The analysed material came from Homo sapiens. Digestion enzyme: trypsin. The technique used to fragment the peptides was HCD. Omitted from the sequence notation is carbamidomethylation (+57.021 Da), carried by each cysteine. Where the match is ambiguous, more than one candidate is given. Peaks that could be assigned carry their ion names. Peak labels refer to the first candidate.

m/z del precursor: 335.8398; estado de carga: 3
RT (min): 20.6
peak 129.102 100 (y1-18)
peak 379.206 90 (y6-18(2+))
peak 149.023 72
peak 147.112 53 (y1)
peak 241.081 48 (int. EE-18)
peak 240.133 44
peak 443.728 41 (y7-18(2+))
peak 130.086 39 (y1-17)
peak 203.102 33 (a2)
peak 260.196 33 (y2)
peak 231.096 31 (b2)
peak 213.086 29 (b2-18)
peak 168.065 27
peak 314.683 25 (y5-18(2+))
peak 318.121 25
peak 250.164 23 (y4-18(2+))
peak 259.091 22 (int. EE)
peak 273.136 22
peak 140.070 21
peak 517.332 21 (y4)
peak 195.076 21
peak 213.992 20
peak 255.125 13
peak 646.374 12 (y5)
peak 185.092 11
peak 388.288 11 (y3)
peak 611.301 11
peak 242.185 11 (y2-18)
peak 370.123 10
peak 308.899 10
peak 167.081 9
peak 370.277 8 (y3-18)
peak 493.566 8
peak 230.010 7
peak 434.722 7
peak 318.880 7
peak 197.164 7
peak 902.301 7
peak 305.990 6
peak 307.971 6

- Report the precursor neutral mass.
  Evaluating 3 × (m/z − 1.00728) gives 1004.498 Da.

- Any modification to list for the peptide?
  Nope.

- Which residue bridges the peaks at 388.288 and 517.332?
  The residue mass of glutamate (E) is 129.043, which matches the gap of 129.044.

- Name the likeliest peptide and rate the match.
  TEEEEKIK
Confidence in the match: 99%